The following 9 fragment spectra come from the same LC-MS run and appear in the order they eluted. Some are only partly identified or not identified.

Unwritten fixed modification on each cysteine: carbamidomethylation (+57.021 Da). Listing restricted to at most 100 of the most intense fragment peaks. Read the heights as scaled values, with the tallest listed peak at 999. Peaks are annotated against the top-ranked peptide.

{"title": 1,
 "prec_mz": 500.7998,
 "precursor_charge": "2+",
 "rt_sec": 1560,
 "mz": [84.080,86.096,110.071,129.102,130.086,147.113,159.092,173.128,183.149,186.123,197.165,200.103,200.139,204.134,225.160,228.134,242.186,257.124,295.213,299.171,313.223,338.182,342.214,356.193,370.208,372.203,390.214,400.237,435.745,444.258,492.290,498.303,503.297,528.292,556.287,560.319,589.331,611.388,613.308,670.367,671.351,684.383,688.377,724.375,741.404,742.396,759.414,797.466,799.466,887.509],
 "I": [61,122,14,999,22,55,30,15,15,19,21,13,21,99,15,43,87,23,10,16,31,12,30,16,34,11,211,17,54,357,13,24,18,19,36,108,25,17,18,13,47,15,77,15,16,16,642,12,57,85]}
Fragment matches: -
Ranked matches: no peptide assigned
Observed mass: 999.585 Da

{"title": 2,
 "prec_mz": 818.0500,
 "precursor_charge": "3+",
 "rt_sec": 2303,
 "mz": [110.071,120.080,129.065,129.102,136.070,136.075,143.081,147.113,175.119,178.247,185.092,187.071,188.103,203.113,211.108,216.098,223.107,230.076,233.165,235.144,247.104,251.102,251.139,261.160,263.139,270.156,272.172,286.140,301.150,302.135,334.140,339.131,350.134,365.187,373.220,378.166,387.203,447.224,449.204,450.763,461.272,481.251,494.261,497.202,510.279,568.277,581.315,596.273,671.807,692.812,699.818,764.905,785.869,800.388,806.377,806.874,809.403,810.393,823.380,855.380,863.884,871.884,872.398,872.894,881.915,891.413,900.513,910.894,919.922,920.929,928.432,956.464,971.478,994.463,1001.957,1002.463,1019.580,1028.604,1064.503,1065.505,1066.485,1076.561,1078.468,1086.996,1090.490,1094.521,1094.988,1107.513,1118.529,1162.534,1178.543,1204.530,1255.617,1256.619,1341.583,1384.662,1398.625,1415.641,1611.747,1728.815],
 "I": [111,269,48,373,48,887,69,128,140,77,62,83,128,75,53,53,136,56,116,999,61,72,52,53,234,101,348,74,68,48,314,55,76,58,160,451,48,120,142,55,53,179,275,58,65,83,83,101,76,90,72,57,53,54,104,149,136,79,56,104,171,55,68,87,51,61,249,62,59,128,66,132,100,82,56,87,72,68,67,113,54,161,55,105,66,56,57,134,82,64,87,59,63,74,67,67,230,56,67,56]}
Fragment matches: -
Ranked matches: not identified
Observed mass: 2451.128 Da

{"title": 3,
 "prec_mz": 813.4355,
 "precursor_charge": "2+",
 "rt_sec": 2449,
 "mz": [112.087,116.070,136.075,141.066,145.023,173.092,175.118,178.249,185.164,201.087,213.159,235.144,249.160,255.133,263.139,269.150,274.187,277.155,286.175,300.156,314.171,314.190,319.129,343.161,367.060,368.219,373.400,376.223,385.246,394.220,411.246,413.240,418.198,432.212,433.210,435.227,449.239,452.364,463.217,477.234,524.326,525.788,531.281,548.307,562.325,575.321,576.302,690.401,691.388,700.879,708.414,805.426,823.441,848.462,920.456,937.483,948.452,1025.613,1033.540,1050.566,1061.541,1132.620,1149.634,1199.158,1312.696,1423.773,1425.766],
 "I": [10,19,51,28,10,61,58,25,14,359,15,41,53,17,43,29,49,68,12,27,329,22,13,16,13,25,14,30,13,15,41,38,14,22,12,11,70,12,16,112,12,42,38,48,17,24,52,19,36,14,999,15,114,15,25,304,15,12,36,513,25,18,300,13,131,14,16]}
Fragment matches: [(175.118, "y_1"), (274.187, "y_2"), (411.246, "y_3"), (524.326, "y_4"), (708.414, "y_6"), (823.441, "y_7"), (937.483, "y_8"), (1050.566, "y_9"), (525.788, "y_9^2+"), (1149.634, "y_10"), (575.321, "y_10^2+"), (1312.696, "y_11"), (201.087, "b_2"), (314.171, "b_3"), (477.234, "b_4"), (576.302, "b_5"), (394.220, "y_3-NH3"), (690.401, "y_6-H2O"), (691.388, "y_6-NH3"), (805.426, "y_7-H2O"), (920.456, "y_8-NH3"), (1033.540, "y_9-NH3"), (173.092, "a_2"), (286.175, "a_3"), (449.239, "a_4"), (548.307, "a_5"), (185.164, "int VL-CO"), (213.159, "int VL"), (235.144, "int YV-CO"), (249.160, "int LY-CO"), (263.139, "int YV"), (277.155, "int LY"), (343.161, "int LND"), (376.223, "int LYV"), (112.087, "imm R-NH3"), (136.075, "imm Y")]
Ranked matches:
1. GE[+14.0157]LYVLNDPSLHVR [very likely, 90%]
Theoretical neutral mass: 1624.8573 Da; Error: -0.5 ppm; Cleavages seen: 11 of 13; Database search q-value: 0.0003; Observed mass: 1624.856 Da

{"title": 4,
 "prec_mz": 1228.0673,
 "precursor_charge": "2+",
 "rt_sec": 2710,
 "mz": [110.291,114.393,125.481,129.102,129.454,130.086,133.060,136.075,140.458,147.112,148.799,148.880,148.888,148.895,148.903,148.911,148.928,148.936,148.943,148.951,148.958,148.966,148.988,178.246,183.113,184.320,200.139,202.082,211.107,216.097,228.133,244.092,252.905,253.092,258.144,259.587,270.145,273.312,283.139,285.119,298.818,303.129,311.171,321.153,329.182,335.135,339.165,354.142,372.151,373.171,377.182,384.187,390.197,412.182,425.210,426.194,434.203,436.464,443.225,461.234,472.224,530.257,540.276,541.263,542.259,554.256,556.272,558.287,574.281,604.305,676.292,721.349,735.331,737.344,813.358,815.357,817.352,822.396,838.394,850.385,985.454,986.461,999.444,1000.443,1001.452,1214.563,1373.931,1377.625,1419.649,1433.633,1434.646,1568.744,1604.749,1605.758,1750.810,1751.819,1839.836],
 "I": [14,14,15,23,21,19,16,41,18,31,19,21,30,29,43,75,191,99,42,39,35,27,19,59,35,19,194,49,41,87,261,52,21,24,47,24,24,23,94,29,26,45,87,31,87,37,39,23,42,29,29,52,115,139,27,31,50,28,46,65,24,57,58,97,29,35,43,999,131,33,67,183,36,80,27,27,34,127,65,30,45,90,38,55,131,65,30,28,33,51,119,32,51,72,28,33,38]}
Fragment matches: -
Ranked matches: no peptide assigned
Observed mass: 2454.120 Da

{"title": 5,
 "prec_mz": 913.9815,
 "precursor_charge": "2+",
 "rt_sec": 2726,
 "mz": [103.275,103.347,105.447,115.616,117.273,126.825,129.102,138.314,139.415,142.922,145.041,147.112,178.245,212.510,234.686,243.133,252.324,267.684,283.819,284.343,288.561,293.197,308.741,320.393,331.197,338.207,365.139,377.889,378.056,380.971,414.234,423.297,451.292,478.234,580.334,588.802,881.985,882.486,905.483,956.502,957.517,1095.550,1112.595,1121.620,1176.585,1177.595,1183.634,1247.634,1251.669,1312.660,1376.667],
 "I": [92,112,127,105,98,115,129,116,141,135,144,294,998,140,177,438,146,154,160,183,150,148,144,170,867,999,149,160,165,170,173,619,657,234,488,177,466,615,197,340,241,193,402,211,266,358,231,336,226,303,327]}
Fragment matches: [(147.112, "y_1"), (331.197, "y_3"), (478.234, "y_4"), (905.483, "y_8"), (1176.585, "y_11"), (588.802, "y_11^2+"), (1247.634, "y_12"), (1376.667, "y_13"), (338.207, "b_3"), (451.292, "b_4"), (580.334, "b_5"), (1121.620, "b_11"), (129.102, "y_1-H2O"), (414.234, "y_4-CH4SO"), (956.502, "y_9-CH4SO"), (1112.595, "y_11-CH4SO"), (1183.634, "y_12-CH4SO"), (423.297, "a_4"), (881.985, "precursor-CH4SO^2+"), (882.486, "precursor-CH4SO^2+ 13C"), (1177.595, "y_11 13C")]
Ranked matches:
1. [-18.0106]-ELLLEAGVDKAEVM[+15.9949]PSK [likely, 70%]
Observed mass: 1825.948 Da

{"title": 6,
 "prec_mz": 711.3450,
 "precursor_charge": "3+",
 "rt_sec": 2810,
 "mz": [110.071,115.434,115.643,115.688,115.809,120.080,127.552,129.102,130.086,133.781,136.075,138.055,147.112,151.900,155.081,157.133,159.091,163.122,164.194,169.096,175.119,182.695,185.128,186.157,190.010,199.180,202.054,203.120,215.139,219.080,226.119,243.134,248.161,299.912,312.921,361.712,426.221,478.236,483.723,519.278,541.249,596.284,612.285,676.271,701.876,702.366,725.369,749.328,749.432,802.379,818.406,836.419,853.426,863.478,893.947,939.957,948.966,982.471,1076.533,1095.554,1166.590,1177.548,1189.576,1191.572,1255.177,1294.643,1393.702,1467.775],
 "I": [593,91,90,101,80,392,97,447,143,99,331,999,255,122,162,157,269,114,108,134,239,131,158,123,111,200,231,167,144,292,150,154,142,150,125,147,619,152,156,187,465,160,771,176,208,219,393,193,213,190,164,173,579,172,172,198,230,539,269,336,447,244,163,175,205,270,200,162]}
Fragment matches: [(175.119, "y_1"), (426.221, "y_3"), (541.249, "y_4"), (612.285, "y_5"), (725.369, "y_6"), (853.426, "y_7"), (982.471, "y_8"), (1095.554, "y_9"), (1166.590, "y_10"), (1294.643, "y_11"), (836.419, "y_14^2+"), (219.080, "b_2"), (948.966, "y_16-NH3^2+"), (155.081, "b_2-CH4SO"), (110.071, "imm H"), (136.075, "imm Y")]
Ranked matches:
1. AM[+15.9949]QNTYLQALEQLAN[+0.9840]NHR [near certain, 98%]
Theoretical neutral mass: 2131.0117 Da; Error: +0.7 ppm; Cleavages seen: 12 of 17; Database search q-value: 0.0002; Observed mass: 2131.013 Da

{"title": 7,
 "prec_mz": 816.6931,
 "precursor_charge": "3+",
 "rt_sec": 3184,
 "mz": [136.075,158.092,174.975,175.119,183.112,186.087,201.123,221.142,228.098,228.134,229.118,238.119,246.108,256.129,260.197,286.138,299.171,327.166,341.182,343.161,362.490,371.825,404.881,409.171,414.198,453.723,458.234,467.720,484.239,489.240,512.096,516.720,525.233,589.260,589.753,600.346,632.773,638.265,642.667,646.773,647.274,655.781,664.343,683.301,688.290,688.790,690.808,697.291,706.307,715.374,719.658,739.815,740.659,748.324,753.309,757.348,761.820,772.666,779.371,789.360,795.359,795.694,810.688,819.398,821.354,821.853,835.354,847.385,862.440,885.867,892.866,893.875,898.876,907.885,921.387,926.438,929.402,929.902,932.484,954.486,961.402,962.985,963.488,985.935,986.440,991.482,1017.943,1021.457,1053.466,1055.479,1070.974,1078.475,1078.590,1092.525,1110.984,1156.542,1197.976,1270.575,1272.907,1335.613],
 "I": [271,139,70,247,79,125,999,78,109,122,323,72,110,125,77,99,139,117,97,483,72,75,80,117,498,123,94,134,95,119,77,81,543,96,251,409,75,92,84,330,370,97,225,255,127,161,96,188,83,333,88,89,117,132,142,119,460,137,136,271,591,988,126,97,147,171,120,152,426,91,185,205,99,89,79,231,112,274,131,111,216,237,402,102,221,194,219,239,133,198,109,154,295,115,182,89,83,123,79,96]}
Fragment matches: [(175.119, "y_1"), (664.343, "y_5"), (779.371, "y_6"), (926.438, "y_7"), (1055.479, "y_8"), (1156.542, "y_9"), (1270.575, "y_10"), (961.402, "y_16^2+"), (1017.943, "y_17^2+"), (1053.466, "y_18^2+"), (740.659, "y_19^3+"), (229.118, "b_2"), (343.161, "b_3"), (414.198, "b_4"), (158.092, "y_1-NH3"), (600.346, "y_5-CH4SO"), (715.374, "y_6-CH4SO"), (862.440, "y_7-CH4SO"), (991.482, "y_8-CH4SO"), (1092.525, "y_9-CH4SO"), (1335.613, "y_11-CH4SO"), (929.402, "y_16-CH4SO^2+"), (985.935, "y_17-CH4SO^2+"), (1021.457, "y_18-CH4SO^2+"), (201.123, "a_2"), (795.359, "precursor-CH4SO^3+"), (810.688, "precursor-H2O^3+"), (299.171, "int LNA"), (795.694, "precursor-CH4SO^3+ 13C"), (986.440, "y_17-CH4SO^2+ 13C")]
Ranked matches:
1. DLNALAQGLDENTEFDM[+15.9949]LQTR plus a calcium ion in place of two protons (+37.947 Da), site not determined [very likely, 90%]
Observed mass: 2447.057 Da

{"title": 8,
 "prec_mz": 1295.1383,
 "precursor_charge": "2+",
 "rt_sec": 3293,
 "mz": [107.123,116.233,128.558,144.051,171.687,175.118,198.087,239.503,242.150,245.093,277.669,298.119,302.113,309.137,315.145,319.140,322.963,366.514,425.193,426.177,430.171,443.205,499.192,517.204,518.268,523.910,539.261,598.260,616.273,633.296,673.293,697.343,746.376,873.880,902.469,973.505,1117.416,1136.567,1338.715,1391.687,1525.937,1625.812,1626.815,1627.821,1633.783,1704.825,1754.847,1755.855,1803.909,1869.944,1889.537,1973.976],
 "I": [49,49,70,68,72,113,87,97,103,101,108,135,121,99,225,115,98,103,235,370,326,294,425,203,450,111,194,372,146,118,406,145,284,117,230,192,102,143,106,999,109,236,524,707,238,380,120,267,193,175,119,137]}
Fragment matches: [(175.118, "y_1"), (518.268, "y_5"), (633.296, "y_6"), (746.376, "y_7"), (902.469, "y_9"), (973.505, "y_10"), (1136.567, "y_11"), (1391.687, "y_14"), (1633.783, "y_16"), (1704.825, "y_17"), (1803.909, "y_18"), (245.093, "b_2"), (302.113, "b_3"), (430.171, "b_4"), (517.204, "b_5"), (616.273, "b_6"), (673.293, "b_7"), (499.192, "b_5-H2O"), (598.260, "b_6-H2O")]
Ranked matches:
1. FN[-17.0265]GQSVGIVANQPSAYAGVLDANASR [toss-up, 60%]
2. FNGQ[-17.0265]SVGIVANQPSAYAGVLDANASR [long shot, 10%]
Localization is not certain.
Observed mass: 2588.262 Da

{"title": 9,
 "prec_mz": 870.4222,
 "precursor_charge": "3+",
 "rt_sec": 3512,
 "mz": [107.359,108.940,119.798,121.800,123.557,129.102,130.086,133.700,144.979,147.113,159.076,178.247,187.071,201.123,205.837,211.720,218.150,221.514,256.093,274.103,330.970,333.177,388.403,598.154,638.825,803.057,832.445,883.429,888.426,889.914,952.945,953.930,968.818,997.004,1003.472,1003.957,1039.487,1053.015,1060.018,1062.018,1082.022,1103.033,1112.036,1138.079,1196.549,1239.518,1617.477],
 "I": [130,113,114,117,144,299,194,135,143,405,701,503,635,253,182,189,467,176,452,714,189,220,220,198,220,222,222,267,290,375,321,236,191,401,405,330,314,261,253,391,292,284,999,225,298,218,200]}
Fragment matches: [(147.113, "y_1"), (218.150, "y_2"), (333.177, "y_3"), (832.445, "y_8"), (883.429, "y_16^2+"), (997.004, "y_18^2+"), (1112.036, "y_20^2+"), (187.071, "b_2"), (274.103, "b_3"), (129.102, "y_1-H2O"), (130.086, "y_1-NH3"), (201.123, "y_2-NH3"), (1053.015, "y_19-NH3^2+"), (1103.033, "y_20-H2O^2+"), (256.093, "b_3-H2O"), (159.076, "a_2")]
Ranked matches:
1. DASLTEINPLVITEQDELSAVDAK with a potassium ion in place of a proton (+37.956 Da) (unlocalised) [toss-up, 40%]
Observed mass: 2608.245 Da

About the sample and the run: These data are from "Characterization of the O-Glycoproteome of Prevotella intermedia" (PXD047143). The material is from Prevotella intermedia ATCC 25611 = DSM 20706. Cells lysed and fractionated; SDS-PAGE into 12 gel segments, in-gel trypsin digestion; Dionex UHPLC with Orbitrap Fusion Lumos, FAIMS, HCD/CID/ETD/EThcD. Sample conditions: strain: ATCC 25611. The protease here was trypsin. Spectra were acquired on Orbitrap Fusion Lumos.